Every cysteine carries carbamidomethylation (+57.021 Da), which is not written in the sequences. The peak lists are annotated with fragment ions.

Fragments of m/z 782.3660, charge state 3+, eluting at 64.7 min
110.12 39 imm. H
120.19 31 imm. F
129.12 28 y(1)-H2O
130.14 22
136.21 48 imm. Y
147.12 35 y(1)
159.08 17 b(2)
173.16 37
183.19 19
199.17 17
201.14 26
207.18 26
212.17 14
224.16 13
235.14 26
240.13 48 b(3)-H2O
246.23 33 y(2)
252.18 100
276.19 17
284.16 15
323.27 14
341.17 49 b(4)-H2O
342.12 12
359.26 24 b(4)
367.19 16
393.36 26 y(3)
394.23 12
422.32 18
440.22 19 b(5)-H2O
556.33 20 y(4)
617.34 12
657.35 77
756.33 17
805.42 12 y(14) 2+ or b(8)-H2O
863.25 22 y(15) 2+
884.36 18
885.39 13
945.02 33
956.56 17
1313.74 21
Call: GTVTVYDSQGNAHDMNVYFVK (prob. 90%)
Calculated monoisotopic mass: 2344.0794 Da
Mass error: -1.4 ppm
Share of listed intensity explained: 42%
Bond coverage: 7 of 20
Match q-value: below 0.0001
Precursor neutral mass: 2344.076 Da

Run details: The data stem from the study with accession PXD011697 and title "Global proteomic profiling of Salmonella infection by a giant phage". Digested with trypsin. Instrument for these spectra: Orbitrap Fusion Lumos. Fragment m/z values are accurate only to about 0.5.